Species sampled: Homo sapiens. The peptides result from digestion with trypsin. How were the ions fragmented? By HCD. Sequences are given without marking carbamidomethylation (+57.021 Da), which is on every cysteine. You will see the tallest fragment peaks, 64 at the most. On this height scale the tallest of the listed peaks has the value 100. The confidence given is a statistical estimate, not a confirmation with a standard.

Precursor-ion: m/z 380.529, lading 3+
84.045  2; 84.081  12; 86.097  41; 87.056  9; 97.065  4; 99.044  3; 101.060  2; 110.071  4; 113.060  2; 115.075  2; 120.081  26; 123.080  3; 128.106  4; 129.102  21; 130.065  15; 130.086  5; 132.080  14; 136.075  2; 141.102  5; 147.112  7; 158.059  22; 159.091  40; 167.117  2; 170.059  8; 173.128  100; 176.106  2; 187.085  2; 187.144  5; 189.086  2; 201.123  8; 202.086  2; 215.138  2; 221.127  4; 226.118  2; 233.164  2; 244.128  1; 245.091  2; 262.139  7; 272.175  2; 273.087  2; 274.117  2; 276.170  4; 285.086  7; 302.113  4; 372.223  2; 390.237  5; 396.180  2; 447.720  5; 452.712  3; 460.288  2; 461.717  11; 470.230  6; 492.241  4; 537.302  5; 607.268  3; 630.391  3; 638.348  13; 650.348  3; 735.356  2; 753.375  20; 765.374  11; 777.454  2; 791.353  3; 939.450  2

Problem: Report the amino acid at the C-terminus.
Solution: It is lysine (K).

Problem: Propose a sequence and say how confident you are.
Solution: SLWDTFKDK - near certain, 99%

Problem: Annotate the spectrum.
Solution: {"imm. K-NH3": 84.081, "imm. L/I": 86.097, "imm. F": 120.081, "y1-H2O": 129.102, "y1-NH3": 130.086, "y1": 147.112, "imm. W": 159.091, "a2": 173.128, "b2": 201.123, "y2-H2O": 244.128, "y2": 262.139, "int(WD-CO)": 274.117, "int(FK)": 276.170, "int(WD)": 302.113, "y3-H2O": 372.223, "y3": 390.237, "y7-NH3^2": 461.717, "y7^2": 470.230, "int(DTFK)": 492.241, "y4": 537.302, "y5": 638.348, "y6": 753.375, "y7": 939.450}

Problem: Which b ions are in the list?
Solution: b2.

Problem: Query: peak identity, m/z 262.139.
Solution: Ion: y2. m/z: 262.139. Corresponds to the last 2 residues (DK), charge 1+.

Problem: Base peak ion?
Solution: It is a2 at m/z 173.128: the first 2 residues (SL), charge 1+, minus CO.

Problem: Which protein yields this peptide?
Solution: Collagen alpha-5(VI) chain (COL6A5, A8TX70), residues 1289 to 1297.